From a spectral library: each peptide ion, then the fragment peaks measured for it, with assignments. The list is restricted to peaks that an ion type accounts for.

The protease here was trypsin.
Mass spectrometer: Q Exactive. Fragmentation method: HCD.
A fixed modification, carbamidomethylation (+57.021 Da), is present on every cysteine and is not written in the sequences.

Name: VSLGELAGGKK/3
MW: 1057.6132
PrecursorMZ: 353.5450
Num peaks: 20
84.0450 5 imm. E-H2O
84.0815 9 imm. K-NH3
86.0970 100 imm. L/I
102.0553 8 imm. E
129.1023 18 y1-H2O
147.1127 6 y1
159.1125 12 a2
187.1074 9 b2
240.1333 4 internal SLG-H2O
258.1436 5 internal SLG
300.1549 7 internal LGE
380.2186 11 y8^2
387.1839 3 internal SLGE
389.2495 14 y4
436.7626 8 y9^2
460.2884 15 y5
480.2791 12 y10^2
573.3701 11 y6
702.4153 4 y7
759.4343 31 y8
Confidence: 99%